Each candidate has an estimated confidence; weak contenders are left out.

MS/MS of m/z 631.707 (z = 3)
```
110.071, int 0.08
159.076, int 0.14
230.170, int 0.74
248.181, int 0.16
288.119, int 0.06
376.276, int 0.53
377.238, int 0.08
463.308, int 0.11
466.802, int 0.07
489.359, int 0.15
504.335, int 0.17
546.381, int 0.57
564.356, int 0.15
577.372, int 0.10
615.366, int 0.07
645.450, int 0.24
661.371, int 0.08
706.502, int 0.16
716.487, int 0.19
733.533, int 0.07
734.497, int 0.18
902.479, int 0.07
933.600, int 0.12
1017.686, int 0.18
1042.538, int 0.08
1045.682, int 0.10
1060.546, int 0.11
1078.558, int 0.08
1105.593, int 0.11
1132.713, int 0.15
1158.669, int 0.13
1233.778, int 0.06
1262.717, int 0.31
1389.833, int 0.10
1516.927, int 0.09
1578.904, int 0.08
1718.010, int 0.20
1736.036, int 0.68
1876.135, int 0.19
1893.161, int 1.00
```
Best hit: TSK[TMT6plex]DTSASAVAVGLK[TMT6plex] [0.99]
Molecular formula: C76[13C]8H147N19[15N]2O27
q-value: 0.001
Source protein: Trifunctional enzyme subunit alpha, mitochondrial (HADHA, P40939)
Residues: 517-531
Species: Homo sapiens
Measured neutral mass: 1892.099 Da
Interpreted peaks:
230.170 → whole tag
376.276 → y1
489.359 → y2
546.381 → y3
645.450 → y4
661.371 → b4
716.487 → y5
902.479 → b7-H2O
1060.546 → b9-H2O
1078.558 → b9

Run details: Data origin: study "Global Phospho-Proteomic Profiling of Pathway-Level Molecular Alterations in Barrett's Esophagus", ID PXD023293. In terms of species, the sample is from Homo sapiens. Experimental condition: material: esophageal biopsy; multiplexed: Barrett's esophagus, paired adjacent normal and non-Barrett's control biopsies. Digest: trypsin. MS used: Q Exactive HF-X. Note that fragments of known charge are reported as if singly charged.